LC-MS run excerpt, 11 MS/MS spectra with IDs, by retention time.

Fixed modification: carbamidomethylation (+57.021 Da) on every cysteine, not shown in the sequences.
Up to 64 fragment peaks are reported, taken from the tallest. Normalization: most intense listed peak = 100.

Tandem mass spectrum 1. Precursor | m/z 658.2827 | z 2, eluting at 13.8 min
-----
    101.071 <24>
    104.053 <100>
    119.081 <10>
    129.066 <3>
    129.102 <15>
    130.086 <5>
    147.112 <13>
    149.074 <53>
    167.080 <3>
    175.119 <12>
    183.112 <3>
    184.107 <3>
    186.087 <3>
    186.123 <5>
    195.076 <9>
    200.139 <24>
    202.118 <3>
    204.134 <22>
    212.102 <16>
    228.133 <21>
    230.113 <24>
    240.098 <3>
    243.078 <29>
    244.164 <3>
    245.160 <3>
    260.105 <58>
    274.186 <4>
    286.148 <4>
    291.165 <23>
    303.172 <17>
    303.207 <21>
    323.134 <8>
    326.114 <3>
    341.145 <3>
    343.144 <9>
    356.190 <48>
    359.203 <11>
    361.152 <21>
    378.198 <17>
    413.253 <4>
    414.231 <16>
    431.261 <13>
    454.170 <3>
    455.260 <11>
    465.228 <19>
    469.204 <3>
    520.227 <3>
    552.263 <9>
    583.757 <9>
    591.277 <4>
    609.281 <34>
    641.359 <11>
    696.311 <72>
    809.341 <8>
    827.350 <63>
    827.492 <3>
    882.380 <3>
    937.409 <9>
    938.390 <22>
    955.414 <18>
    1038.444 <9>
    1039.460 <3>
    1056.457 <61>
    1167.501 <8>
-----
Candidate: MQTQMSGSSSSGK [almost certain, 99%]
Mods: none | Monoisotopic mass: 1314.5544 Da | From protein: Pyruvate kinase (MEDL_53070, A0A8S3U4G4) | Residues the ladder does not order: M1-Q2
Peak annotations:
  101.071 Q immonium
  104.053 M immonium
  129.102 y1-18
  130.086 y1-17
  147.112 y1
  186.123 y2-18
  202.118 int QT-28
  204.134 y2
  212.102 int QT-18
  230.113 int QT
  243.078 b2-17
  260.105 b2
  291.165 y3
  343.144 b3-18
  361.152 b3
  378.198 y4
  465.228 y5
  469.204 y10-18^2+
  552.263 y6
  583.757 y12-18^2+
  591.277 y7-18
  609.281 y7
  696.311 y8
  809.341 y9-18
  827.350 y9
  937.409 y10-18
  938.390 y10-17
  955.414 y10
  1038.444 y11-18
  1056.457 y11
  1167.501 y12-17

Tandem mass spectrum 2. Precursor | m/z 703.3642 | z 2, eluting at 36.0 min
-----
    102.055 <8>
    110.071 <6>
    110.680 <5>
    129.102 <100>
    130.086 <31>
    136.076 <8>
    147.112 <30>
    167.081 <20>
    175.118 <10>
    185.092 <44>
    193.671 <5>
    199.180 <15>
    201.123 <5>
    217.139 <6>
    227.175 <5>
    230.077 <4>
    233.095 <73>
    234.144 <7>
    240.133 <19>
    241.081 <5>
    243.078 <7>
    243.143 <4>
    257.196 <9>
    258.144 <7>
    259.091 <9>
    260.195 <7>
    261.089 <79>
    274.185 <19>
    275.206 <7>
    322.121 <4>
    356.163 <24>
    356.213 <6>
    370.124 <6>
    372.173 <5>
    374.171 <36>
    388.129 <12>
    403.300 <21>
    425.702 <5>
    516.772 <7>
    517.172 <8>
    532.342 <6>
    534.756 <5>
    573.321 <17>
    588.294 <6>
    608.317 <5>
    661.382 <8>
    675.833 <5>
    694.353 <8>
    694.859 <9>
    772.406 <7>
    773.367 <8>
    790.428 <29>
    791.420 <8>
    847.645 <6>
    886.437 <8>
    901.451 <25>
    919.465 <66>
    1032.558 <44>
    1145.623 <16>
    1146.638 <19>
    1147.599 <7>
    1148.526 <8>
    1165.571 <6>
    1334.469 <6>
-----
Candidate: EMLIEEEEKKK [almost certain, 99%]
Mods: none | Monoisotopic mass: 1404.7170 Da | From protein: Mitochondrial proton/calcium exchanger protein (MEDL_37658, A0A8S3T1Q3) | Residues the ladder does not order: E1-M2
Peak annotations:
  102.055 a1
  129.102 y1-18
  130.086 y1-17
  147.112 y1
  199.180 int LI-28
  227.175 int LI
  233.095 a2
  240.133 int EK-18
  241.081 int EE-18
  243.078 b2-18
  257.196 y2-18
  258.144 int EK
  259.091 int EE
  261.089 b2
  275.206 y2
  356.163 b3-18
  372.173 int IEE
  374.171 b3
  403.300 y3
  516.772 y8^2+
  517.172 int EEEE
  532.342 y4
  573.321 y9^2+
  661.382 y5
  694.353 p-18^2+
  694.859 p-18^2+ isotope
  772.406 y6-18
  790.428 y6
  901.451 y7-18
  919.465 y7
  1032.558 y8
  1145.623 y9

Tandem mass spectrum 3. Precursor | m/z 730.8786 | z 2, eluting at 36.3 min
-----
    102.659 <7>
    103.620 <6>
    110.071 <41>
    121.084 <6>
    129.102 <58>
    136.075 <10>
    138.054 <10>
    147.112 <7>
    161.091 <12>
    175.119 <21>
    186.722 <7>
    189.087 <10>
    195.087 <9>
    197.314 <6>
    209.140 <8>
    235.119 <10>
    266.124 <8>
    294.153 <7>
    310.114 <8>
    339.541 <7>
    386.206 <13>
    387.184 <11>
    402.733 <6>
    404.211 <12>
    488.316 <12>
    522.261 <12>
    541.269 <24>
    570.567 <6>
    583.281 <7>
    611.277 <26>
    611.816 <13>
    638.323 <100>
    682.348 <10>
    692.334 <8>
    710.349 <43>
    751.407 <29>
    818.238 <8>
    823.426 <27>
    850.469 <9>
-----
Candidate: TSIDGHVIPHQEK [almost certain, 99%]
Mods: none | Monoisotopic mass: 1459.7419 Da | From protein: SCRIB (MEDL_5101, A0A8S3Q6B9) | Residues the ladder does not order: T1-S2, I3-H6, Q11-E12
Peak annotations:
  110.071 H immonium
  129.102 y1-18
  147.112 y1
  161.091 a2
  189.087 b2
  195.087 int GH
  235.119 int PH
  266.124 int HQ
  294.153 int GHV
  310.114 int DGH
  386.206 y3-18
  387.184 y3-17
  404.211 y3
  541.269 y4
  583.281 a6
  611.277 b6
  638.323 y5
  682.348 a7
  692.334 b7-18
  710.349 b7
  751.407 y6
  823.426 b8
  850.469 y7

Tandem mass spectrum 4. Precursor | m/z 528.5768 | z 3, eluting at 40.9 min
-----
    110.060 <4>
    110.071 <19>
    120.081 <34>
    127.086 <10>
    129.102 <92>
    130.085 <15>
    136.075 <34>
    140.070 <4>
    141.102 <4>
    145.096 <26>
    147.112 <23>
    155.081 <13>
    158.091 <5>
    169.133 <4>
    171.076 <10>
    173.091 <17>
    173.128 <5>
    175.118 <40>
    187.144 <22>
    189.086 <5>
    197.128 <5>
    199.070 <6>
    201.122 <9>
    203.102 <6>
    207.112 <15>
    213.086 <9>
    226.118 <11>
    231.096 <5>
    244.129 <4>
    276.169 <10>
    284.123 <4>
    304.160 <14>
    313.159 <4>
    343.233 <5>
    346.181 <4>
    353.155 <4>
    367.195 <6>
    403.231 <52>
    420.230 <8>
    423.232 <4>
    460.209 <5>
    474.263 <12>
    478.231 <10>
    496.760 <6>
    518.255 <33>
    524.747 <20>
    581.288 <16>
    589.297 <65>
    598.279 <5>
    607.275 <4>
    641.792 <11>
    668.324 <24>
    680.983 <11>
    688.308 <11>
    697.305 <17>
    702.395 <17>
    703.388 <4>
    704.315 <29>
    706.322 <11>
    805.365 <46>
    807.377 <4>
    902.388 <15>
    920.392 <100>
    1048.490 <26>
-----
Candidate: ATESFKDTDADVER [almost certain, 99%]
Mods: none | Monoisotopic mass: 1582.7111 Da | From protein: Major vault protein (MEDL_1285, A0A8S3PP89) | Residues the ladder does not order: A1-T2
Peak annotations:
  120.081 F immonium
  145.096 a2
  155.081 b2-18
  158.091 y1-17
  173.091 b2
  175.118 y1
  203.102 int TE-28
  213.086 int TE-18
  231.096 int TE
  244.129 int KD
  276.169 int FK
  284.123 b3-18
  304.160 y2
  403.231 y3
  478.231 int SFKD
  518.255 y4
  524.747 y9^2+
  589.297 y5
  598.279 y10^2+
  641.792 y11^2+
  697.305 y12-18^2+
  704.315 y6
  706.322 y12^2+
  805.365 y7
  902.388 y8-18
  920.392 y8
  1048.490 y9

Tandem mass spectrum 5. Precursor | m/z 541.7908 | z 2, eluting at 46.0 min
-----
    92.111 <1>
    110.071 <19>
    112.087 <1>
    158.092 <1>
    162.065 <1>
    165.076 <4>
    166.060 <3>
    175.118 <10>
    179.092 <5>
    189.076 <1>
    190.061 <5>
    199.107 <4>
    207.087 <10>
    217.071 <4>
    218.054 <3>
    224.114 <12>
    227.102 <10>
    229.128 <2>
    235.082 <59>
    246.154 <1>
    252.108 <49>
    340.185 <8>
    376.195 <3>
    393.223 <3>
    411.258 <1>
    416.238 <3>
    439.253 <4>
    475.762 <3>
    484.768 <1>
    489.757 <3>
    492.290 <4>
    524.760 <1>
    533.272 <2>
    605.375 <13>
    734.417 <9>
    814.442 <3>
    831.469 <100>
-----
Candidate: NHPEIVFAR [almost certain, 99%]
Mods: none | Monoisotopic mass: 1081.5669 Da | Residues the ladder does not order: none
Peak annotations:
  110.071 H immonium
  112.087 R-17 immonium
  158.092 y1-17
  175.118 y1
  199.107 int PE-28
  224.114 a2
  227.102 int PE
  229.128 y2-17
  235.082 b2-17
  246.154 y2
  252.108 b2
  340.185 int PEI
  376.195 y3-17
  393.223 y3
  416.238 y7^2+
  439.253 int PEIV
  475.762 y8-18^2+
  484.768 y8^2+
  492.290 y4
  533.272 p-17^2+
  605.375 y5
  734.417 y6
  814.442 y7-17
  831.469 y7

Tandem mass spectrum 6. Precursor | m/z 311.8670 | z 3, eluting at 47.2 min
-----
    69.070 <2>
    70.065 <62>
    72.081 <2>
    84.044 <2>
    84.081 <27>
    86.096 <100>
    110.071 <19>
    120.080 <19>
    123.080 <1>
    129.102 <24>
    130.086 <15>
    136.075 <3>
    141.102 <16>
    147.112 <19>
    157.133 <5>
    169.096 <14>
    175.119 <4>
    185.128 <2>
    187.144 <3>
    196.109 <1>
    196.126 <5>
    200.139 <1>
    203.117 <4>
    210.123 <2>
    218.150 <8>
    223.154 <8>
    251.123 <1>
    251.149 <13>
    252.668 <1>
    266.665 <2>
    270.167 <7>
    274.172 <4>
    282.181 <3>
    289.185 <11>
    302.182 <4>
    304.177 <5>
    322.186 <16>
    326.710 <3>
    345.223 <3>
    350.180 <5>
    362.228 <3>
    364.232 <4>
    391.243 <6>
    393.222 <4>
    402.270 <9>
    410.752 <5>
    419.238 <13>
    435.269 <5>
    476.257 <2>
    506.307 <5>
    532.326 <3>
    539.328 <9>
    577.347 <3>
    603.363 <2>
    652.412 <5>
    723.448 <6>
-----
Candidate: LPALHIAAK [almost certain, 99%]
Mods: none | Monoisotopic mass: 932.5807 Da | From protein: ANK (MEDL_67026, A0A8S3VL63) | Residues the ladder does not order: none
Peak annotations:
  70.065 P immonium
  84.081 K-17 immonium
  86.096 L/I immonium
  110.071 H immonium
  129.102 y1-18
  130.086 y1-17
  141.102 int PA-28
  147.112 y1
  157.133 int AL-28
  169.096 int PA
  185.128 int AL
  200.139 y2-18
  218.150 y2
  223.154 int LH-28
  251.149 int LH
  266.665 b5^2+
  270.167 y5^2+
  274.172 y8^3+
  282.181 b3
  289.185 y3
  322.186 int ALH
  326.710 y6^2+
  362.228 y7^2+
  364.232 int LHI
  393.222 int HIAA
  402.270 y4
  410.752 y8^2+
  419.238 int PALH
  435.269 int ALHI
  532.326 b5
  539.328 y5
  603.363 int PALHIA
  652.412 y6
  723.448 y7

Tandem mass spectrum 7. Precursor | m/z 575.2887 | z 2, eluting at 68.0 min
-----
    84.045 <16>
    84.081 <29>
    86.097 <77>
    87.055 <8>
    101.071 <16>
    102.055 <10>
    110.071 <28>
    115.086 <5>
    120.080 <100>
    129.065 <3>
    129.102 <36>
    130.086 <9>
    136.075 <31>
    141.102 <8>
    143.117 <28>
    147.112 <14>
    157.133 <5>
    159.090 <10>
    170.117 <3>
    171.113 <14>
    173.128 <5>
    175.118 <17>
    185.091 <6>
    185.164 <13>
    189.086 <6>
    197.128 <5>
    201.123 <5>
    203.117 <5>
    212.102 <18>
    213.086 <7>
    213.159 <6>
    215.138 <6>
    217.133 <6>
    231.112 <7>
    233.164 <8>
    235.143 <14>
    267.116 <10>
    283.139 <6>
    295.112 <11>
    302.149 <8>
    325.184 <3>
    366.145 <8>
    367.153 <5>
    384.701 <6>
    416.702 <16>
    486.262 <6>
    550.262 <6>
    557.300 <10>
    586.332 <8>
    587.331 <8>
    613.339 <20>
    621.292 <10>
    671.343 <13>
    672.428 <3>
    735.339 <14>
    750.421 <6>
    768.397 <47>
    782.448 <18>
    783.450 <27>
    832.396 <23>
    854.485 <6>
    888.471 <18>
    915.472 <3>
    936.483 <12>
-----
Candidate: GIFPNAEVM(+15.99)R [almost certain, 99%]
Mods: oxidation on M9 | Monoisotopic mass: 1148.5648 Da | From protein: Poly [ADP-ribose] polymerase (MEDL_43402, A0A8S3TGB5) | Residues the ladder does not order: G1-I2, E7-M9
Peak annotations:
  84.045 E-18 immonium
  86.097 L/I immonium
  87.055 N immonium
  102.055 E immonium
  120.080 F immonium
  143.117 a2
  171.113 b2
  175.118 y1
  283.139 int PNA
  302.149 y5-18^2+
  384.701 y7-64^2+
  416.702 y7^2+
  486.262 y4-64
  550.262 y4
  557.300 y5-64
  621.292 y5
  671.343 y6-64
  735.339 y6
  768.397 y7-64
  832.396 y7

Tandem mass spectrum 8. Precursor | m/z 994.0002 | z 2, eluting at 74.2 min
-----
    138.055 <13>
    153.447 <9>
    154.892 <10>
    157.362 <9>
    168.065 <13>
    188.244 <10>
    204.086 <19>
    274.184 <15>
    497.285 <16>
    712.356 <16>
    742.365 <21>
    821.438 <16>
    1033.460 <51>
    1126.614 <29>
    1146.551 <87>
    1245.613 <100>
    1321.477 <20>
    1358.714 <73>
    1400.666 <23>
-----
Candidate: AANEDKIVINNCELEVR [highly likely, 90%]
Mods: only the fixed ones | Monoisotopic mass: 1985.9840 Da | Residues the ladder does not order: A1-I7, N10-E15, V16-R17
Peak annotations:
  274.184 y2
  742.365 b7
  1033.460 y8
  1146.551 y9
  1245.613 y10

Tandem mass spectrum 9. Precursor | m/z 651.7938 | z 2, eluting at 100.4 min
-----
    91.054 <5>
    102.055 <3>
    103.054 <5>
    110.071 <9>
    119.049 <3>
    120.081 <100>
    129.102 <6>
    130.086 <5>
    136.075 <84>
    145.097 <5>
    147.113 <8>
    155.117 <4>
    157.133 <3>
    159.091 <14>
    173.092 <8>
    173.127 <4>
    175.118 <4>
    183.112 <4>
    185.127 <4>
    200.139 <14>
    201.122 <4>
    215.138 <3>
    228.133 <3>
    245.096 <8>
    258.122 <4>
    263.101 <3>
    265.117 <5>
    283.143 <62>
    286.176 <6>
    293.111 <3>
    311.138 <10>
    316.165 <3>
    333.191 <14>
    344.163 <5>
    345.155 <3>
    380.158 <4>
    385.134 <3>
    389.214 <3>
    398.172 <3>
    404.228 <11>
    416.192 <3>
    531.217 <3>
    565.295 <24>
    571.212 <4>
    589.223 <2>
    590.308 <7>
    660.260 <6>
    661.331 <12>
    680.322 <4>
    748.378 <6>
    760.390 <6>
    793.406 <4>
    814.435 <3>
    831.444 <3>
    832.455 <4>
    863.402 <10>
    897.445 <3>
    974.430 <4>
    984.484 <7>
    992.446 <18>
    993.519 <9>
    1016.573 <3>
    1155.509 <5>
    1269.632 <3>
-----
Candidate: FYEDSAWAWK [almost certain, 99%]
Mods: none | Monoisotopic mass: 1301.5717 Da | From protein: CD109 (MEDL_2887, A0A8S3PUP2) | Residues the ladder does not order: S5-A6
Peak annotations:
  102.055 E immonium
  120.081 F immonium
  129.102 y1-18
  130.086 y1-17
  136.075 Y immonium
  147.113 y1
  159.091 W immonium
  258.122 int AW
  265.117 int YE-28
  283.143 a2
  293.111 int YE
  311.138 b2
  316.165 y2-17
  333.191 y2
  345.155 int SAW
  404.228 y3
  416.192 int SAWA
  590.308 y4
  748.378 y6
  863.402 y7
  974.430 y8-18
  992.446 y8
  1155.509 y9
Another precursor seems to contribute: FYSLLDPSYAK, 2+, precursor 652.33. Ions: b3 398.172, y5 565.295, y6 680.322, y7 793.406, y9 993.519

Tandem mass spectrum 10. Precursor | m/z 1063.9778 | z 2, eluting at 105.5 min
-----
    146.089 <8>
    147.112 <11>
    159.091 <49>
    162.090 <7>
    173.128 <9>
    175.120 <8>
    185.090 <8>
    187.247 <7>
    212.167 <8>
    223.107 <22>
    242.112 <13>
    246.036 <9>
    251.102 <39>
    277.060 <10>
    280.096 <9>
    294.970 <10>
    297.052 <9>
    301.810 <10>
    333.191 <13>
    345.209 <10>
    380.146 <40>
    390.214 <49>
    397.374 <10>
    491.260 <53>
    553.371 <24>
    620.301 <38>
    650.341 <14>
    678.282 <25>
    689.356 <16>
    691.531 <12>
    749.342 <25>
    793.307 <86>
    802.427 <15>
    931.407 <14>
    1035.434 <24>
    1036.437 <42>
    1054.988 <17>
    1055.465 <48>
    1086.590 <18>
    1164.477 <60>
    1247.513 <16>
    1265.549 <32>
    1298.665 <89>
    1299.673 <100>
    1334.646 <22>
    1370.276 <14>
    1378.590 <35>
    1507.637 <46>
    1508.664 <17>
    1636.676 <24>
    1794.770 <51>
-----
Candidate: YNREDDLEETLEETGWK [almost certain, 99%]
Mods: none | Monoisotopic mass: 2125.9440 Da | From protein: Transmembrane 9 superfamily member (MEDL_4754, A0A8S3Q2D0) | Residues the ladder does not order: Y1-D5, L7-E8, T10-L11
Peak annotations:
  147.112 y1
  159.091 W immonium
  333.191 y2
  390.214 y3
  491.260 y4
  620.301 y5
  678.282 b5
  749.342 y6
  793.307 b6
  1035.434 b8
  1055.465 p-17^2+
  1164.477 b9
  1247.513 b10-18
  1334.646 y11
  1378.590 b11
  1507.637 b12
  1636.676 b13
  1794.770 b15

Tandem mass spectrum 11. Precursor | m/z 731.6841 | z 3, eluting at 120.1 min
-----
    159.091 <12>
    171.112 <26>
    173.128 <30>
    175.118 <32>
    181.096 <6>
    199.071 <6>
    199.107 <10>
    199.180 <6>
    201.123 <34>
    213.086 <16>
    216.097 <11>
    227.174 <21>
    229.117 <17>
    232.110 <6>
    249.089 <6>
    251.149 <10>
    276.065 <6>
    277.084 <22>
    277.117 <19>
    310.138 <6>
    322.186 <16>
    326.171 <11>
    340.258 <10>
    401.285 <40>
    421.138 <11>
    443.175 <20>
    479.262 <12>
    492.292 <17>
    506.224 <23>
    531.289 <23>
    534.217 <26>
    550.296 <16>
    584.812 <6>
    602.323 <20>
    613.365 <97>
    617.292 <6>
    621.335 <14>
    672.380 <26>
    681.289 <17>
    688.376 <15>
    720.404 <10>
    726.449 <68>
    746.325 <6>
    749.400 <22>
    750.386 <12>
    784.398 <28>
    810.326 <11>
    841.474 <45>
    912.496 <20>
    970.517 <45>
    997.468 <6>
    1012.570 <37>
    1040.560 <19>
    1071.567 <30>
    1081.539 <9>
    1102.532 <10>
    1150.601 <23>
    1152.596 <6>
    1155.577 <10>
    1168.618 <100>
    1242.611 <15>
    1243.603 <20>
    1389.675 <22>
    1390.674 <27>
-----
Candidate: M(+15.99)ESGIFESQPTEDLPDIIR [almost certain, 99%]
Mods: oxidation on M1 | Monoisotopic mass: 2192.0307 Da | From protein: LIM zinc-binding domain-containing protein (MEDL_68102, A0A8S3VFX6) | Residues the ladder does not order: M1-E2, S3-G4, S8-Q9, P15-D16
Peak annotations:
  171.112 int GI
  175.118 y1
  181.096 int PT-18
  199.107 int PT
  199.180 int II-28
  201.123 int DL-28
  213.086 b2-64
  216.097 int SQ
  227.174 int II
  229.117 int DL
  249.089 a2
  277.084 b2
  277.117 int FE
  326.171 int DLP
  401.285 y3
  421.138 b4
  443.175 int PTED
  506.224 a5
  534.217 b5
  584.812 y10^2+
  613.365 y5
  617.292 b6-64
  681.289 b6
  726.449 y6
  810.326 b7
  841.474 y7
  970.517 y8
  1071.567 y9
  1150.601 y10-18
  1168.618 y10

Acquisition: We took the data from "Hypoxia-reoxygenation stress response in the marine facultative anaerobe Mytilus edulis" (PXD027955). Source organism: Mytilus edulis. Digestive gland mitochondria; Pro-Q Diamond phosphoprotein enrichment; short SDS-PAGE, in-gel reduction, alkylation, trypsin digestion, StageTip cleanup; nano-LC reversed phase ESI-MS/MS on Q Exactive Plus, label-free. Conditions of this sample: material: digestive gland mitochondria; extract: phosphoprotein enrichment; treatment: normoxic control. Protease: trypsin.